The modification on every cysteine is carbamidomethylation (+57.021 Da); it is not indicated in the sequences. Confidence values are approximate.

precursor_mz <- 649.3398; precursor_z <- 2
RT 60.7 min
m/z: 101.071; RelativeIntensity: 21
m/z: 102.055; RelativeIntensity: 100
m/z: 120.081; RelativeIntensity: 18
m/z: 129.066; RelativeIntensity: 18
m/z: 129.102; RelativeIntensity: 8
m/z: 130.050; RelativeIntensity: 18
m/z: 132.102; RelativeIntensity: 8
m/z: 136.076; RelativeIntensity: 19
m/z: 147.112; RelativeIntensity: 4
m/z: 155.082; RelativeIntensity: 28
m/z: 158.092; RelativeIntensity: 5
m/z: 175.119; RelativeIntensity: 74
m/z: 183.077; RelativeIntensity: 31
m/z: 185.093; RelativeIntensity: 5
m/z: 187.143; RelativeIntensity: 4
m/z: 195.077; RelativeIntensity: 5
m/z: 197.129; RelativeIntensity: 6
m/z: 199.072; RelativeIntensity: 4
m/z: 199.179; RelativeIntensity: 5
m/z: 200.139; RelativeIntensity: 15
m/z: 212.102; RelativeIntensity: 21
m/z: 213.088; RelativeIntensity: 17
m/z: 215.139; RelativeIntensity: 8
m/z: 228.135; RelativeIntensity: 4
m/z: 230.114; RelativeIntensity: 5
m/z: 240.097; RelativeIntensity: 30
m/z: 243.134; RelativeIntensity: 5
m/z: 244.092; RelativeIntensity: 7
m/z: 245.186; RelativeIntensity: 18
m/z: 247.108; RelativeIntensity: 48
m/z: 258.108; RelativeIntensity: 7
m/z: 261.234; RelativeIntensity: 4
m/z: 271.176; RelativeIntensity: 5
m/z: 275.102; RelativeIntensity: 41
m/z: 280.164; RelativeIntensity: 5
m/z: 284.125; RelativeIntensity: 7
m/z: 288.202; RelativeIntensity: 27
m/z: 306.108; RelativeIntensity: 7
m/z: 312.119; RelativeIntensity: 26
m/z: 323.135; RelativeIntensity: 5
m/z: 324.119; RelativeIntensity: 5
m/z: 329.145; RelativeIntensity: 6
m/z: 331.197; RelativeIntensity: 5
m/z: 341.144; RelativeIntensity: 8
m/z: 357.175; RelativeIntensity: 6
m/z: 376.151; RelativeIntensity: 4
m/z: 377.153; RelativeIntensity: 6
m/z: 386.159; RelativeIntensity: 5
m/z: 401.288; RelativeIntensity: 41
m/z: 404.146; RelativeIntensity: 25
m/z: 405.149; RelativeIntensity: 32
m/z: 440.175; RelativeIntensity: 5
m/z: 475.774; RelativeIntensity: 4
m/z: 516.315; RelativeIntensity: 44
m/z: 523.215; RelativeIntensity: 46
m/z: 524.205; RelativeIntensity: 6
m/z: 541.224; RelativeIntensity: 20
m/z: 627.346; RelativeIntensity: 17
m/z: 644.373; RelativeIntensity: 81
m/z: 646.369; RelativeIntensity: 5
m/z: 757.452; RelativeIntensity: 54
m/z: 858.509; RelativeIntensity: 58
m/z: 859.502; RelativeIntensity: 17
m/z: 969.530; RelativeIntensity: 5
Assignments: y1 at 175.119 | y2 at 288.202 | y3 at 401.288 | y4 at 516.315 | y5 at 644.373 | y6 at 757.452 | y7 at 858.509 | b2 at 183.077 | b3 at 312.119 | b4 at 440.175 | b5 at 541.224 | y1-NH3 at 158.092 | y2-NH3 at 271.176 | y5-NH3 at 627.346 | y8-NH3 at 969.530 | b5-H2O at 523.215 | b5-NH3 at 524.205 | a2 at 155.082 | a3 at 284.125 | internal-TL-CO at 187.143 | internal-TL-H2O at 197.129 | internal-QT-H2O at 212.102 | internal-TL at 215.139 | internal-QT at 230.114 | internal-EQ-H2O at 240.097 | internal-QD at 244.092 | internal-EQ at 258.108 | internal-AEQ at 329.145 | internal-LQD at 357.175 | imm. Q at 101.071 | imm. E at 102.055
Matches:
* [-17.0265]-QAEQTLQDILR: 99%
Molecular formula: C55H92N16O20
Monoisotopic mass: 1296.6674 Da
Explained intensity: 67%
Cleavages seen: 9 of 10
Protein's organism: Felis catus
Measured neutral mass: 1296.665 Da
Order taken from the database: Q1-A2

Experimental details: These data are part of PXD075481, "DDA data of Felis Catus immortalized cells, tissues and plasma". The sample was prepared from Felis catus. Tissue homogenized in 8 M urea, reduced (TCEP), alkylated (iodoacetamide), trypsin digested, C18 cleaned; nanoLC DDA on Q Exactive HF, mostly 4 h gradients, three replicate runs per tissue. Recorded for this sample: material: brain tissue; health: healthy. The digest was prepared with trypsin. Setup: Q Exactive HF, HCD.